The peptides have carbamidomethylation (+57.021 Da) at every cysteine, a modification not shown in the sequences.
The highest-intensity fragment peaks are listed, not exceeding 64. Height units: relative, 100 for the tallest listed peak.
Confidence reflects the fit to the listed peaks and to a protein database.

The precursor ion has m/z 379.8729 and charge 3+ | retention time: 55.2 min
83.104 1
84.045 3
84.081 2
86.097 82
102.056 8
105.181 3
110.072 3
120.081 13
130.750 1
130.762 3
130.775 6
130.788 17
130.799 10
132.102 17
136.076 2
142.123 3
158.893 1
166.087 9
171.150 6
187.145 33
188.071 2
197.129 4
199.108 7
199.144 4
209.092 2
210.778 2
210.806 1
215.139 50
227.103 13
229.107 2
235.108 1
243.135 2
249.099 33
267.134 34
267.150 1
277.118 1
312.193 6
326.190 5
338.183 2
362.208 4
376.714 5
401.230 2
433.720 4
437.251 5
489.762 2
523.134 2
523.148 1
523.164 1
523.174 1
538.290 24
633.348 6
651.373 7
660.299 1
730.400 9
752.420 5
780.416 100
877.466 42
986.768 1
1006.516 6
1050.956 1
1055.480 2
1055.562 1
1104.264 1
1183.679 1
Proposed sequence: FPRHIEPEL 99%
PTMs: none; Precursor error: -0.9 ppm; Intensity explained: 56%; Bonds covered: 6 of 8; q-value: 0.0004; Measured neutral mass: 1136.597 Da; Order not shown by the fragments: F1-R3
Peak labels: imm. E-H2O 84.045; imm. L/I 86.097; imm. E 102.056; imm. H 110.072; imm. F 120.081; y1 132.102; internal-EP-CO 199.108; internal-EP-H2O 209.092; internal-EP 227.103; y2-H2O 243.135; b5++ 326.190; b3 401.230; b4 538.290; internal-PRHIE 633.348; b5 651.373; internal-PRHIEP 730.400; a6 752.420; b6 780.416; b7 877.466; b8 1006.516

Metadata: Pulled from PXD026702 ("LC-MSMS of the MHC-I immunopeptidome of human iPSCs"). Sample organism: Homo sapiens. Recorded for this sample: strain: Fibro-iPSC; material: cells; treatment: interferon gamma; dose: 40 ng/mL; time: 72 hours; extract: MHC class I immunoprecipitation (W6/32). No protease step here; the peptides were measured undigested. Spectrometer: Q Exactive HF.